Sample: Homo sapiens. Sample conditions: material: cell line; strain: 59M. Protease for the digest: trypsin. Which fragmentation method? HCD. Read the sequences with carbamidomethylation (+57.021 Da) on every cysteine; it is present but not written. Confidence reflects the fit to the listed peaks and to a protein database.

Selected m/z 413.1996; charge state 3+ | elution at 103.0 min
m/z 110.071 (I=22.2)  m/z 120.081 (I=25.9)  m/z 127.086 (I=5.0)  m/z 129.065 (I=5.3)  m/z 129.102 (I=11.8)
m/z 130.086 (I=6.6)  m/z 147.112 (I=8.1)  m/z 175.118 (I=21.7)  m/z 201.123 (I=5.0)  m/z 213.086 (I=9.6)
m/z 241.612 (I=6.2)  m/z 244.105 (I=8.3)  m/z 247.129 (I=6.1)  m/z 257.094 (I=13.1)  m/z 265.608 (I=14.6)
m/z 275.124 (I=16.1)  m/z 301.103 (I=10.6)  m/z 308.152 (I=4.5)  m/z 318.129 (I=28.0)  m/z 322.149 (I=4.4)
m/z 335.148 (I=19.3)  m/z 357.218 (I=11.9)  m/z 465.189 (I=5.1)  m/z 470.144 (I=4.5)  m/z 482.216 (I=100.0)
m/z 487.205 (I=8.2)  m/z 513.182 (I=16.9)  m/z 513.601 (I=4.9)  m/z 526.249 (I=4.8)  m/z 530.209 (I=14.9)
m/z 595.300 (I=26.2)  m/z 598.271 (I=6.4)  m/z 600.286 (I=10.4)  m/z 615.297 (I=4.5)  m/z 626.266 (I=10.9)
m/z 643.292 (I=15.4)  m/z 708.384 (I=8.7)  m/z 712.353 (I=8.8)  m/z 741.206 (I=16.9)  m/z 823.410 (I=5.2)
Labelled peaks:
482.216: y3
318.129: b2
595.300: y4
120.081: immonium F
110.071: immonium H
175.118: y1
335.148: y2
643.292: b5
530.209: b4
265.608: b4++
213.086: int. PD
708.384: y5
241.612: y3++
823.410: y6
465.189: y3-NH3
615.297: a5
322.149: b5++
Candidate: (carb)-HHPDLIFCR
Conf.: 99%
Modified residues: carbamylation on the N-terminus | Molecular formula: C54H80N18O14S | Calculated monoisotopic mass: 1236.5822 Da | Intensity explained: 62% | Backbone bonds with an ion: 7 of 8 | Residues the ladder does not order: H1-H2